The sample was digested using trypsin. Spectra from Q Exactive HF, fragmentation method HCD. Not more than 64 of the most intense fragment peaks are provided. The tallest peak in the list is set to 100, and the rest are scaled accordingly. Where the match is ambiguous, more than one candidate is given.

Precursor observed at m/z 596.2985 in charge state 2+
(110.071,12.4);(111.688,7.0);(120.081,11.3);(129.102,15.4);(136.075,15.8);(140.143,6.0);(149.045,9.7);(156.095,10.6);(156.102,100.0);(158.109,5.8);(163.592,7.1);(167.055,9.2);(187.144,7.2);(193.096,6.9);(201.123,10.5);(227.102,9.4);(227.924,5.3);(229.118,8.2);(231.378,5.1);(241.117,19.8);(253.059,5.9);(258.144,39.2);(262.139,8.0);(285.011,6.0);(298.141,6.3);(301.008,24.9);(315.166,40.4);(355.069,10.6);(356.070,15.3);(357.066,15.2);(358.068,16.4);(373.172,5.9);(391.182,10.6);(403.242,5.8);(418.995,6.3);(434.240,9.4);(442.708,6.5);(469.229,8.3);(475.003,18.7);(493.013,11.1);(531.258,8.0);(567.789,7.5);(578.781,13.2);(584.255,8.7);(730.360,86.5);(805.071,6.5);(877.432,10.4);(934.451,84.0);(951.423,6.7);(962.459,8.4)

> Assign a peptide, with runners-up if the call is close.
* GK[Lactyl]GFPEIEDK: 90%

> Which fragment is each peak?
120.08 immonium F | 129.10 y1-H2O+ | 227.10 internal PE | 241.12 b2-NH3+ | 258.14 b2+ | 262.14 y2+ | 298.14 b3-NH3+ | 315.17 b3+ | 373.17 y3-H2O+ | 391.18 y3+ | 469.23 internal PEIE | 567.79 y9++ | 584.26 internal PEIED | 730.36 y6+ | 877.43 y7+ | 934.45 y8+

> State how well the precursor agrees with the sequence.
That is an error of +0.4 ppm, since the calculated m/z is 596.2982.

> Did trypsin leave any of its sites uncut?
There are none.

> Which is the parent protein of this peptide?
transketolase (LOC113216888, A0A6J1TID0, Frankliniella occidentalis), residues 248 to 257.